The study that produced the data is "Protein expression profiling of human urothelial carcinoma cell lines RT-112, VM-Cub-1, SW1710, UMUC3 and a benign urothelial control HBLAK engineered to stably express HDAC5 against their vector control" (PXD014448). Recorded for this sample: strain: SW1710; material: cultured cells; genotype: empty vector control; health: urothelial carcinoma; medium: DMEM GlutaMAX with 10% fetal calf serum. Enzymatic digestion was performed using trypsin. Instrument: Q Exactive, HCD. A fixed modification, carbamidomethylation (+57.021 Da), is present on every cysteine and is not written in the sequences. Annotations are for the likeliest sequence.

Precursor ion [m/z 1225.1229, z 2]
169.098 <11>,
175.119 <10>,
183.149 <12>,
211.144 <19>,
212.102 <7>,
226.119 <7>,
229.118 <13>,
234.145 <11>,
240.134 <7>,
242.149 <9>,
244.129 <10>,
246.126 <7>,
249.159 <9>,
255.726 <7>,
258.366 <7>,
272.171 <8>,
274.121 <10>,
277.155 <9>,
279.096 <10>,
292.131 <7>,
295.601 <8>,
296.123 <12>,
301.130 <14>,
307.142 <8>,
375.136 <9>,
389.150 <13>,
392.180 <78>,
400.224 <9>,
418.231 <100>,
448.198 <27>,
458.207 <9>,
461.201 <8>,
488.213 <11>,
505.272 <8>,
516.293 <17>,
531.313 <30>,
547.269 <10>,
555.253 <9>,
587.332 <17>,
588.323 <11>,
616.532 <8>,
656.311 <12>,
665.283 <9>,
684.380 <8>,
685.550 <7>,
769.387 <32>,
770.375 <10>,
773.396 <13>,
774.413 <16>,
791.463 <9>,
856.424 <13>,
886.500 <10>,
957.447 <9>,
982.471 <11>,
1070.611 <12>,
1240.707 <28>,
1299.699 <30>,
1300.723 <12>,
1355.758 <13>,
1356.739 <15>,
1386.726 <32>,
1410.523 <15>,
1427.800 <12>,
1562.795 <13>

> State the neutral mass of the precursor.
It comes to 2448.231 Da, via (m/z − 1.00728) × 2.

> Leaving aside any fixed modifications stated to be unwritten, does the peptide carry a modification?
Nope.

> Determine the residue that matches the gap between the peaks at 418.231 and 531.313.
Here the gap is 113.082, a match for leucine or isoleucine (L/I) with its residue mass of 113.084.

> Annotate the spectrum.
y2 at 234.145 | y4 at 418.231 | y5 at 531.313 | y7 at 791.463 | y11 at 1299.699 | y12 at 1386.726 | b2 at 277.155 | b3 at 392.180 | b4 at 505.272 | y4-H2O at 400.224 | a2 at 249.159 | int(CVD) at 375.136 | int(DLC) at 389.150 | int(FYF) at 458.207 | int(DLCV) at 488.213 | int(PTFYF) at 656.311 | int(PTFYFL) at 769.387

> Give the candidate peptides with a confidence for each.
IYDLCVDALSPTFYFLLPSSK (99%)

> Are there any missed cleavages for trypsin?
None.

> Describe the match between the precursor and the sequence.
By calculation the m/z is 1225.1216, which means an error of +1.0 ppm.

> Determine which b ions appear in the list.
b2, b3 and b4.

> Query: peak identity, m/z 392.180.
The peak at m/z 392.180 is assigned to b3, which represents the first 3 residues (IYD), charge 1+.